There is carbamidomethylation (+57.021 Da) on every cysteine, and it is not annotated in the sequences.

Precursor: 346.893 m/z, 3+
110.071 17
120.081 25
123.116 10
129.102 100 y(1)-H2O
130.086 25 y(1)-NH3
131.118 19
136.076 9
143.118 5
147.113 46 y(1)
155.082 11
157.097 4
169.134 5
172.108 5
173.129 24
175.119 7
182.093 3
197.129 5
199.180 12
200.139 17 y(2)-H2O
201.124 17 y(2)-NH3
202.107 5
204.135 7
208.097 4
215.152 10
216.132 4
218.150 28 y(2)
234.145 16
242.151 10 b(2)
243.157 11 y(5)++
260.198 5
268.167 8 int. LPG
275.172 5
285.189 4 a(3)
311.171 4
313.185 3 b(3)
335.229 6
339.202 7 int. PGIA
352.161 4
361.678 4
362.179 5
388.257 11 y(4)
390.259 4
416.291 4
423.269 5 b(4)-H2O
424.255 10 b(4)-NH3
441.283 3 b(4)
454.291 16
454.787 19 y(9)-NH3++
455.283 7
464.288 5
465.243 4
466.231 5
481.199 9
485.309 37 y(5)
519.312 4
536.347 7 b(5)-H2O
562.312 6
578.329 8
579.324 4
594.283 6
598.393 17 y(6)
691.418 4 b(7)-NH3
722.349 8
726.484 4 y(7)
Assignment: IQAKLPGIAK
Match probability: 99%
Close rivals: nothing close
Chemical formula: C48H87N13O12
Calculated monoisotopic mass: 1037.6597 Da
Bonds covered: 7 of 9
Measured neutral mass: 1037.657 Da
Order not shown by the fragments: I1-Q2, G7-I8

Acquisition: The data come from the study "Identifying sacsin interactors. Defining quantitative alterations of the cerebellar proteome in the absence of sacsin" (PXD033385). The study covers Homo sapiens and Mus musculus. Sample conditions: strain: C57BL/6; material: cerebellum; genotype: wild type; extract: whole tissue lysate (8 M urea); method: Orbitrap Exploris 480. enzyme=trypsin. Precursor fragmentation: HCD.